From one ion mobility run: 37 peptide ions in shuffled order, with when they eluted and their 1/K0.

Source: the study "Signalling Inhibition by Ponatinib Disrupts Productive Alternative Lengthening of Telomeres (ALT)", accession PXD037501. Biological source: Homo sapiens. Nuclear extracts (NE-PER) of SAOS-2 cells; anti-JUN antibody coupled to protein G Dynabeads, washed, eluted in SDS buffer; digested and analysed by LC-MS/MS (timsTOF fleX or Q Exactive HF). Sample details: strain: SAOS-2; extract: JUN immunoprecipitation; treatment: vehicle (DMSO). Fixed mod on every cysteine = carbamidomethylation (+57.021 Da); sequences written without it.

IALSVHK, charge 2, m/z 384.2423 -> 1/K0 0.725, RT 14.1 min
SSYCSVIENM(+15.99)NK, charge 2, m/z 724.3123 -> 1/K0 0.925, RT 24.1 min
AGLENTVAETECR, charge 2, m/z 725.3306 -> 1/K0 0.915, RT 27.0 min
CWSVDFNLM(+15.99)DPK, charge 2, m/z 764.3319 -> 1/K0 0.981, RT 65.4 min
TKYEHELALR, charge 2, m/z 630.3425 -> 1/K0 0.894, RT 16.6 min
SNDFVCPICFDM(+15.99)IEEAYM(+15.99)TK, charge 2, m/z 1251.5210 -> 1/K0 1.237, RT 78.4 min
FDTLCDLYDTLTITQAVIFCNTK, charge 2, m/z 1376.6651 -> 1/K0 1.332, RT 93.8 min
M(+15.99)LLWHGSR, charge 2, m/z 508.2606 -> 1/K0 0.810, RT 19.8 min
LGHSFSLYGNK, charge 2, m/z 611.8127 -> 1/K0 0.876, RT 26.5 min
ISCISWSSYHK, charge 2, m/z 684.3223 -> 1/K0 0.939, RT 29.4 min
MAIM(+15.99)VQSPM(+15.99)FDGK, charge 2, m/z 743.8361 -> 1/K0 0.949, RT 46.3 min
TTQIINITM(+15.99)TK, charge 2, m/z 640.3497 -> 1/K0 0.892, RT 35.7 min
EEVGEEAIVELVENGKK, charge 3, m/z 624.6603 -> 1/K0 0.875, RT 66.2 min
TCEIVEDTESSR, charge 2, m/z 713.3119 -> 1/K0 0.922, RT 21.6 min
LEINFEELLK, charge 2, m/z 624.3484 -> 1/K0 0.900, RT 80.1 min
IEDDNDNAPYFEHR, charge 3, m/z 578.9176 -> 1/K0 0.785, RT 26.1 min
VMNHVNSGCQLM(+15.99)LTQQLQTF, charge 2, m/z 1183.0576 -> 1/K0 1.197, RT 66.3 min
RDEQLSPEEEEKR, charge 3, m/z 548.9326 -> 1/K0 0.785, RT 12.0 min
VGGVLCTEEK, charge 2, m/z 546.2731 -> 1/K0 0.809, RT 20.0 min
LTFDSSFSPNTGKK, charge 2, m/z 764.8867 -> 1/K0 0.988, RT 33.6 min
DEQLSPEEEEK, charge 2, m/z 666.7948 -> 1/K0 0.888, RT 19.6 min
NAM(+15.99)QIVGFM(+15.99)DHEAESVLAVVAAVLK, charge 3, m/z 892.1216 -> 1/K0 1.065, RT 92.0 min
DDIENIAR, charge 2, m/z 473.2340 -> 1/K0 0.761, RT 26.1 min
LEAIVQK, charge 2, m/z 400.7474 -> 1/K0 0.722, RT 18.3 min
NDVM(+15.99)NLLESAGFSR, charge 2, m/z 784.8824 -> 1/K0 0.983, RT 70.7 min
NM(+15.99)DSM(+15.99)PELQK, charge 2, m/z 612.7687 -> 1/K0 0.839, RT 13.2 min
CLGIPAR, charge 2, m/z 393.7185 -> 1/K0 0.732, RT 24.0 min
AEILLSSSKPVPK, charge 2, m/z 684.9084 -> 1/K0 0.951, RT 27.1 min
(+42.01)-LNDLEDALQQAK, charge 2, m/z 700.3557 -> 1/K0 0.941, RT 67.2 min
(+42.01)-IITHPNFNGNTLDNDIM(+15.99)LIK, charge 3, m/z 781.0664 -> 1/K0 0.879, RT 79.0 min
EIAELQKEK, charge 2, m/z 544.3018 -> 1/K0 0.855, RT 12.8 min
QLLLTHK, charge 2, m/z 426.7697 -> 1/K0 0.772, RT 13.6 min
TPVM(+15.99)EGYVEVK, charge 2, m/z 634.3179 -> 1/K0 0.891, RT 28.3 min
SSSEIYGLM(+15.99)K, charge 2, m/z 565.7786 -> 1/K0 0.829, RT 25.6 min
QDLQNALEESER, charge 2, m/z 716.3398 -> 1/K0 0.939, RT 33.9 min
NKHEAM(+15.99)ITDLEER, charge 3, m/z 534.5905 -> 1/K0 0.750, RT 16.2 min
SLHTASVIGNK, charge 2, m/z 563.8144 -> 1/K0 0.832, RT 13.9 min